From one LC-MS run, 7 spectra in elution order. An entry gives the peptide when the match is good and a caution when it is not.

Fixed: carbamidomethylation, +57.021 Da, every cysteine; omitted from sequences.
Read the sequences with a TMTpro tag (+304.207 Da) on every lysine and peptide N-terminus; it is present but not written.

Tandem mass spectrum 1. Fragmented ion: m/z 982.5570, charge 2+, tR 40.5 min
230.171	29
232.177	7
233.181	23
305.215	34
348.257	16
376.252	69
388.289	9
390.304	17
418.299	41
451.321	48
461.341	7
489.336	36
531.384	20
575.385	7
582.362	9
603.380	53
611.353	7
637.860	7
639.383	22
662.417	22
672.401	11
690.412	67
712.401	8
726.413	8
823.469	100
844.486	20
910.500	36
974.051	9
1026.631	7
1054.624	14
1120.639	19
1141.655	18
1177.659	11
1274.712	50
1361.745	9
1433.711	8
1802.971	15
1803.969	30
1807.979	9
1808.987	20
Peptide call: ALNSPGPLSPSGMK (0.90)
Elemental formula: C74[13C]14H148N18[15N]4O25S | Monoisotopic mass: 1963.1058 Da | Termini: one end was not made by the enzyme
Ion assignments:
- y5, 823.469
- b1, 376.252
- b4, 690.412
- b3, 603.380
- y10, 1274.712
- y1, 451.321
- b2, 489.336
- y6, 910.500
- intact tag, 305.215
- a4, 662.417
- y3, 639.383
- b6, 844.486
- y8, 1120.639
- b9, 1141.655
- a1, 348.257
- b8, 1054.624
- y9, 1177.659
- b4-H2O, 672.401
- parent-NH3++, 974.051
- y2, 582.362
- y11, 1361.745
- y4, 726.413
- a8, 1026.631
- a3, 575.385
- y10++, 637.860
- a2, 461.341

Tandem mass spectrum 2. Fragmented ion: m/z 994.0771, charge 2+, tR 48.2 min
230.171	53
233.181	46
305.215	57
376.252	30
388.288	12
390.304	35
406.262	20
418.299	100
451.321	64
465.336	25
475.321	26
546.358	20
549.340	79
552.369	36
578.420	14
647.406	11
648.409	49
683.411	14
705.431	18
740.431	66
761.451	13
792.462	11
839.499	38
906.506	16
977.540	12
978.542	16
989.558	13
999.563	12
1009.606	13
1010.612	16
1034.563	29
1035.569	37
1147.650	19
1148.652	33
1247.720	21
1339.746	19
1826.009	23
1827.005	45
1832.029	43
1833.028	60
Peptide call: TIQTLGSWGSLSK as its M+1 isotope (0.15); else TELLRCRSQSK as its M+1 isotope (0.10); else none of these (0.75)
The evidence is split between these peptides.
Ion assignments (best match):
- y1, 451.321
- intact tag, 305.215
- b3 iso1, 648.409
- b1, 406.262
- y10, 1339.746
- b3, 647.406

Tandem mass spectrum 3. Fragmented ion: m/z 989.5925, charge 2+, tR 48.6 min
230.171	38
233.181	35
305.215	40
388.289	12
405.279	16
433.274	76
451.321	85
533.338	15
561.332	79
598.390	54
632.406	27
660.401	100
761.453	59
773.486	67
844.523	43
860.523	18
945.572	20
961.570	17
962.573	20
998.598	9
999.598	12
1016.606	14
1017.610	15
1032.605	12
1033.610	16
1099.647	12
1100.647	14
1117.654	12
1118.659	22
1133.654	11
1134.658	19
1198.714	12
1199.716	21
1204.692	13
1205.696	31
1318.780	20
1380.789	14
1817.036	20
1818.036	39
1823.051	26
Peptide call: QQVIATATVYFK as its M+1 isotope (0.99)
Elemental formula: C80[13C]14H151N17[15N]4O24 | Monoisotopic mass: 1976.1592 Da
Ion assignments:
- b3, 660.401
- y1, 451.321
- b2, 561.332
- b1, 433.274
- b4, 773.486
- y3, 761.453
- y2, 598.390
- b5, 844.523
- intact tag, 305.215
- y8 iso1, 1205.696
- a3, 632.406
- b8 iso1, 1118.659
- b9-H2O iso1, 1199.716
- b6, 945.572
- y5 iso1, 962.573
- y7 iso1, 1134.658
- y4, 860.523
- y5, 961.570
- a1, 405.279
- y6 iso1, 1033.610
- a2, 533.338
- b7 iso1, 1017.610
- b8-H2O iso1, 1100.647
- b7, 1016.606
- y8, 1204.692
- b8, 1117.654
- b9-H2O, 1198.714
- y6, 1032.605
- b7-H2O iso1, 999.598
- b8-H2O, 1099.647
- y7, 1133.654
- b7-H2O, 998.598

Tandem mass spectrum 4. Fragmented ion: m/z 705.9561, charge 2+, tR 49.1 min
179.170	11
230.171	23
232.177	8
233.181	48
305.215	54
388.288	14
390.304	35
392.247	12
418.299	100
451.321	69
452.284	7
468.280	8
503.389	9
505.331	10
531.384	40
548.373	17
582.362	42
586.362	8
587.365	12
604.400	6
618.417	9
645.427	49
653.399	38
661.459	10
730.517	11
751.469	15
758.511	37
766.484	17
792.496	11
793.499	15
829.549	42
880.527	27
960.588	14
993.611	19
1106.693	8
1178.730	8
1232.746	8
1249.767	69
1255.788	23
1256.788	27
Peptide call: LINLAMK (0.99)
Elemental formula: C52[13C]14H117N11[15N]4O15S | Monoisotopic mass: 1409.8925 Da | Termini: one end was not made by the enzyme
Ion assignments:
- b1, 418.299
- y1, 451.321
- intact tag, 305.215
- b3, 645.427
- b5, 829.549
- y2, 582.362
- b2, 531.384
- y3, 653.399
- b4, 758.511
- a1, 390.304
- y5, 880.527
- y6, 993.611
- y4, 766.484
- b6, 960.588
- a4, 730.517
- a2, 503.389

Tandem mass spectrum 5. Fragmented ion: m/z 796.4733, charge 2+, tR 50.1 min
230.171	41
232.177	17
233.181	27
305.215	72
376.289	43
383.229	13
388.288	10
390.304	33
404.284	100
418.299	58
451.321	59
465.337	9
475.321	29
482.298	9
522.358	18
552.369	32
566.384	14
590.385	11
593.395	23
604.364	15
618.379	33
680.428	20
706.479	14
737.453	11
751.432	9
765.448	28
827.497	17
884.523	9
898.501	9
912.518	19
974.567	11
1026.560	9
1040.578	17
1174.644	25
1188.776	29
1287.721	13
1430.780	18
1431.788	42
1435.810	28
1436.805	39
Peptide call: LGE(+14.02)FFQTK (0.90)
Elemental formula: C63[13C]14H120N12[15N]4O19 | Monoisotopic mass: 1590.9267 Da
Ion assignments:
- intact tag, 305.215
- y1, 451.321
- b1, 418.299
- a1, 390.304
- b3, 618.379
- y2, 552.369
- b2, 475.321
- b4, 765.448
- y7, 1174.644
- y3, 680.428
- b5, 912.518
- y4, 827.497
- b6, 1040.578
- a4, 737.453
- y5, 974.567
- a3, 590.385
- a5, 884.523

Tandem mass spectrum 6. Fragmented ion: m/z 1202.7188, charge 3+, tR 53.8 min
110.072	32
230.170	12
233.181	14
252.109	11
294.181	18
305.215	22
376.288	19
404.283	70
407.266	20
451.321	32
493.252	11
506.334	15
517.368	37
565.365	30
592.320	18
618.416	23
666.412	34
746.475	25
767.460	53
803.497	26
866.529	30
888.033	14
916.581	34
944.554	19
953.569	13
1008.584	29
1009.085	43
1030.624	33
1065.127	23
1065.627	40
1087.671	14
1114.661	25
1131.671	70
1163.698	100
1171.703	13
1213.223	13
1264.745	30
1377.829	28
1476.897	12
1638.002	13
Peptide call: VLTQGINTPPVLVHNQLVLTPSIVTTNK as its M+1 isotope (0.99)
Elemental formula: C151[13C]14H280N38[15N]4O46 | Monoisotopic mass: 3604.1213 Da
Ion assignments:
- y8, 1163.698
- b1, 404.283
- b8, 1131.671
- y4, 767.460
- b16++ iso1, 1009.085
- b17++ iso1, 1065.627
- b2, 517.368
- y3, 666.412
- b6, 916.581
- b7, 1030.624
- immonium H, 110.072
- y1, 451.321
- y5, 866.529
- y9, 1264.745
- y2, 565.365
- b16++, 1008.584
- y10, 1377.829
- b5, 803.497
- b18++, 1114.661
- b4, 746.475
- b3, 618.416
- b17++, 1065.127
- intact tag, 305.215
- int(PPVL), 407.266
- b15++, 944.554
- a1, 376.288
- int(PPV), 294.181
- int(PPVLV), 506.334
- b20-NH3++, 1213.223
- y11, 1476.897
- int(HN), 252.109
- int(HNQL), 493.252

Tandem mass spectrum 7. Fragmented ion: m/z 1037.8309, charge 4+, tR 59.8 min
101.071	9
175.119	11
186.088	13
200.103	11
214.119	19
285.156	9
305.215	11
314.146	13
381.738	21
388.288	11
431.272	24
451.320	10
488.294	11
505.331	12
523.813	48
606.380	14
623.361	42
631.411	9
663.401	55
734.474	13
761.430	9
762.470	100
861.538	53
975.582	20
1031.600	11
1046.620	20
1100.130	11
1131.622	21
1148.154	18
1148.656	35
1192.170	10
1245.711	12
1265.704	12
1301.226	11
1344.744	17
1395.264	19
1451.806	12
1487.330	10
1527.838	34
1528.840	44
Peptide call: SLTGVVNAQALTSAFSPHTKPWIGLAEALGTLMR as its M+2 isotope (0.90)
Elemental formula: C175[13C]14H307N45[15N]4O52S | Monoisotopic mass: 4145.2957 Da
Ion assignments:
- b5, 762.470
- b4, 663.401
- b6, 861.538
- y14 iso1, 1528.840
- y18++ iso1, 1148.656
- y14, 1527.838
- y11, 1131.622
- b7, 975.582
- b8, 1046.620
- int(VN), 214.119
- y18++, 1148.154
- b3, 606.380
- int(NAQ), 314.146
- int(NA), 186.088
- a5, 734.474
- b22++, 1451.806
- b2, 505.331
- b10, 1245.711
- int(AQ), 200.103
- y1, 175.119
- intact tag, 305.215
- immonium Q, 101.071
- int(VNA), 285.156
- y7, 761.430
- int(TKP), 631.411

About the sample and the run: Material from Homo sapiens was analysed. Recorded for this sample: material: cells; health: childhood B cell precursor acute lymphoblastic leukemia; extract: soluble protein after heat treatment; fraction: 56. Proteins were digested with trypsin. Acquired on Q Exactive HF with HCD.